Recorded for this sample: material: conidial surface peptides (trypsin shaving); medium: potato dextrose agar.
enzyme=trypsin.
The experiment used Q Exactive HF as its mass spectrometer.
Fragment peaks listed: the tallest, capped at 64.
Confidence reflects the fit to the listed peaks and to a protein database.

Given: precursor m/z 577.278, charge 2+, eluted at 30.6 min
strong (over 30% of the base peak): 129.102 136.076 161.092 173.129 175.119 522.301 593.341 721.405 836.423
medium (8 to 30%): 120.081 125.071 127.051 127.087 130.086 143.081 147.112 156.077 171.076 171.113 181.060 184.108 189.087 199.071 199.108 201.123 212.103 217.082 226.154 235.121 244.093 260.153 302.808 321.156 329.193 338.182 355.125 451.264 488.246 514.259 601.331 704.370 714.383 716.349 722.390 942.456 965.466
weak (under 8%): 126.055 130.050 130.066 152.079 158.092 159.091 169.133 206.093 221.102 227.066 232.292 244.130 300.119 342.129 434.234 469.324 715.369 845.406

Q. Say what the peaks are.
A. y1 at 175.119, y5 at 593.341, Imm-Y at 136.076, a2 at 161.092, y7 at 836.423, y6 at 721.405, y4 at 522.301, b2 at 189.087, b2-H2O at 171.076, y8 at 965.466, y2 at 338.182, int. SE at 217.082, int. AA at 143.081, y6-NH3 at 704.370, y3 at 451.264, y2-NH3 at 321.156, int. SE-H2O at 199.071, int. DQ at 244.093, y1-NH3 at 158.092, y3-NH3 at 434.234, b3-H2O at 300.119

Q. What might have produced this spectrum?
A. TSEDQAALYR, probability 0.99

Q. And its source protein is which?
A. Peroxisomal hydratase-dehydrogenase-epimerase (An14g00990, A0A9W6E432, Aspergillus niger), residues 790 to 799 (not unique: other genes encoding it, 9).

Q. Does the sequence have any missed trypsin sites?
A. No missed sites.

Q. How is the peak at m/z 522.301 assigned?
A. The peak at m/z 522.301 is assigned to y4, which represents the last 4 residues (ALYR), charge 1+.

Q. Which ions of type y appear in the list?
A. y1, y2, y3, y4, y5, y6, y7 and y8.